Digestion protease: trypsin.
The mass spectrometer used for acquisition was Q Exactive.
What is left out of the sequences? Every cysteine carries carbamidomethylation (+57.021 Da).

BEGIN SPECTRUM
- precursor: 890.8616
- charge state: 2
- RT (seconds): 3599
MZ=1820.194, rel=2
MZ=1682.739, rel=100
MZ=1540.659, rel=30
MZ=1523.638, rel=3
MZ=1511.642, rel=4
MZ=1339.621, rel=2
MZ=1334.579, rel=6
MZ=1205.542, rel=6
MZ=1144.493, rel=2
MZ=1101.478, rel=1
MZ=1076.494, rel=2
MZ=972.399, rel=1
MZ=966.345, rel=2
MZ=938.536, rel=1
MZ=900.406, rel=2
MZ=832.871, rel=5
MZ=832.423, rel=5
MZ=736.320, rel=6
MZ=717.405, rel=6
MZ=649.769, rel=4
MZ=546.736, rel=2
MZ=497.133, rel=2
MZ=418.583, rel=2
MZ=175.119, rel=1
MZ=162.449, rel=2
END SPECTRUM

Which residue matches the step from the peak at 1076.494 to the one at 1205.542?
Observed 129.048, residue mass 129.043, matched to glutamate (E).

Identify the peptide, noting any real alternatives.
1) AAS(ph)HEEEDDGWTVVR	0.99

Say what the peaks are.
175.119 (y1+), 717.405 (y6+), 736.320 (y12++), 832.423 (y7+), 966.345 (b9-H3PO4+), 1076.494 (y9+), 1205.542 (y10+), 1334.579 (y11+), 1540.659 (y13-H3PO4+)

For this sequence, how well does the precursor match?
The computed m/z is 890.8623; the error is therefore -0.8 ppm.

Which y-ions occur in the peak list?
y1, y6, y7, y9, y10, y11 and y12.